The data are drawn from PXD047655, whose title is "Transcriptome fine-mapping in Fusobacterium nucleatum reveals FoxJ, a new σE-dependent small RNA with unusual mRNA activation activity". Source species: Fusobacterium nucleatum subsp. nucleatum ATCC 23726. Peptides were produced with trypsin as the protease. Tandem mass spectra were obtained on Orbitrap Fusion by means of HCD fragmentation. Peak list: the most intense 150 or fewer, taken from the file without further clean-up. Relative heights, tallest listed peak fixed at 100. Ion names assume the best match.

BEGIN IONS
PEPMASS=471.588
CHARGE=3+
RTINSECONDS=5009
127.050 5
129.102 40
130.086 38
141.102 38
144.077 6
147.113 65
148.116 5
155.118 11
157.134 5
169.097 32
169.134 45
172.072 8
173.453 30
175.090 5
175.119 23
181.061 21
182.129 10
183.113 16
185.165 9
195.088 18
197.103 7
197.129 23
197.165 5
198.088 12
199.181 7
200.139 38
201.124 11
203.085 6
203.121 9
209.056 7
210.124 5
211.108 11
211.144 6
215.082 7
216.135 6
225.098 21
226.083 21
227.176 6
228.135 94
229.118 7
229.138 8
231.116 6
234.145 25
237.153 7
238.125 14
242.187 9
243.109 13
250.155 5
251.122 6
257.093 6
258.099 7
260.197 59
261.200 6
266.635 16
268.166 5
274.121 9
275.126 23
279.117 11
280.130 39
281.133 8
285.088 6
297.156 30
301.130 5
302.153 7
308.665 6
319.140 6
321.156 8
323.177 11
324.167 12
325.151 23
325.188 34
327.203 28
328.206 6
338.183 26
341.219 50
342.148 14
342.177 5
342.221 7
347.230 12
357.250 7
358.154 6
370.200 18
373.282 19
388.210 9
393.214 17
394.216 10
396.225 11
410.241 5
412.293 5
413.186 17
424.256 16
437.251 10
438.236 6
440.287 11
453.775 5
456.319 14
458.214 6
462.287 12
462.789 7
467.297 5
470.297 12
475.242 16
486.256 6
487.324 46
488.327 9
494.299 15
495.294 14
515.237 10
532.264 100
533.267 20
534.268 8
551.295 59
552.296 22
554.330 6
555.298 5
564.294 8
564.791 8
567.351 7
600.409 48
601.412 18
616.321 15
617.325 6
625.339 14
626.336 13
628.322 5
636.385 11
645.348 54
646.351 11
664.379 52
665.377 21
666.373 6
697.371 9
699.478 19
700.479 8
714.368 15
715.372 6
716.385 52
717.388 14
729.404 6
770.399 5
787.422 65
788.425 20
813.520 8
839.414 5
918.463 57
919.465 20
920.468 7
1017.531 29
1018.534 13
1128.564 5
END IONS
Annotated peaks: 175.119 -> y1 +R, 338.183 -> y2 +Y, 475.242 -> y3 +H, 238.125 -> y3 2+, 532.264 -> y4 +G, 266.635 -> y4 2+, 645.348 -> y5 +L, 323.177 -> y5 2+, 716.385 -> y6 +A, 787.422 -> y7 +A, 918.463 -> y8 +M, 1017.531 -> y9 +V, 169.097 -> b2 +AP, 268.166 -> b3 +V, 396.225 -> b4 +Q, 495.294 -> b5 +V, 697.371 -> b7 +MA, 321.156 -> y2-NH3, 458.214 -> y3-NH3, 515.237 -> y4-NH3, 628.322 -> y5-NH3, 770.399 -> y7-NH3, 1128.564 -> y10-NH3, 564.791 -> y10-NH3 2+, 250.155 -> b3-H2O, 141.102 -> a2, 467.297 -> a5, 274.121 -> int. MAA, 302.153 -> int. VMA, 325.188 -> int. PVQ, 327.203 -> int. VQV, 358.154 -> int. GHY, 424.256 -> int. PVQV, 555.298 -> int. PVQVM, 626.336 -> int. PVQVMA, 328.206 -> int. VQV iso1, 533.267 -> y4 iso1, 534.268 -> y4 iso2, 646.351 -> y5 iso1, 717.388 -> y6 iso1, 788.425 -> y7 iso1, 919.465 -> y8 iso1, 920.468 -> y8 iso2, 1018.534 -> y9 iso1
Candidate: APVQVMAALGHYR
Est. probability: 98%
Theoretical neutral mass: 1411.7394 Da
Intensity explained: 34%
From protein: Hep/Hag repeat protein (HMPREF0397_0351, D5RAW6)
Precursor neutral mass: 1411.742 Da
Stretches of unproven order: A1-P2
Another precursor seems to contribute: QNVLNLIK, charge 2, m/z 471.29; its peaks: 147.113 -> y1, 243.109 -> b2, 260.197 -> y2, 342.177 -> b3, 373.282 -> y3, 487.324 -> y4, 600.409 -> y5, 699.478 -> y6, 813.520 -> y7